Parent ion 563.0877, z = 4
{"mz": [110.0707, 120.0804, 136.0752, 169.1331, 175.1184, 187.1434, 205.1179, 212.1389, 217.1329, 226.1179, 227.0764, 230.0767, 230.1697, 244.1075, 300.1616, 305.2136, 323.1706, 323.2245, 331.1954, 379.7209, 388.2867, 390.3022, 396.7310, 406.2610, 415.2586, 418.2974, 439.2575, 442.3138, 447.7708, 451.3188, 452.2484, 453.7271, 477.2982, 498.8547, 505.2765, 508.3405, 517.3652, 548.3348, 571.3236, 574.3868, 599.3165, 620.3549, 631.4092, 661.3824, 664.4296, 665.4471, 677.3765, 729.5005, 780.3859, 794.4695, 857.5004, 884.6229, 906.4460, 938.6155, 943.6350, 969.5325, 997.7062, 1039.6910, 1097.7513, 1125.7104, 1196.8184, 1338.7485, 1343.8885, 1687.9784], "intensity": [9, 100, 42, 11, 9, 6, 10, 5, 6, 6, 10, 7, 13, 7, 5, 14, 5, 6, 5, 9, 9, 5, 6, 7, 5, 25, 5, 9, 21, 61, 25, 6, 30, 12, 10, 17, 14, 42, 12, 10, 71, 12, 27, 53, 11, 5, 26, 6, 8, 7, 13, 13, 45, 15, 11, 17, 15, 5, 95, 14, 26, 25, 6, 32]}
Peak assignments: 451.3188 [y1 +K[+304.2071]] | 442.3138 [y2²⁺ +K[+304.2071]] | 498.8547 [y3²⁺ +L] | 1097.7513 [y4 +T] | 1196.8184 [y5 +V] | 1343.8885 [y6 +F] | 406.2610 [b1 +[+304.2071]-T] | 477.2982 [b2 +A] | 548.3348 [b3 +A] | 677.3765 [b4 +E] | 906.4460 [b6 +ND] | 120.0804 [imm(F)] | 305.2136 [intact tag]
Proposed sequence: [+304.2071]-TAAENDFVTLK[+304.2071]K[+304.2071]
Conf.: firm
Lower-ranked matches: none in contention
Modifications: a TMTpro tag on the N-terminus, a TMTpro tag on K11 and a TMTpro tag on K12; Chemical formula: C83[13C]21H172N18[15N]6O29; Mass error: -1.4 ppm; Share of listed intensity explained: 40%; Bond coverage: 10 of 11; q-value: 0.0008; Stretches of unproven order: N5-D6

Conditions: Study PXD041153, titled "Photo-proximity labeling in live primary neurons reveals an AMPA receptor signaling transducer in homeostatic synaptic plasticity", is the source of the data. The biological material was derived from Rattus norvegicus. The sample: material: primary neurons. Digestion enzyme: trypsin. MS/MS acquired on Orbitrap Exploris 480. Charge deconvolution was applied to those fragments whose charge was readable.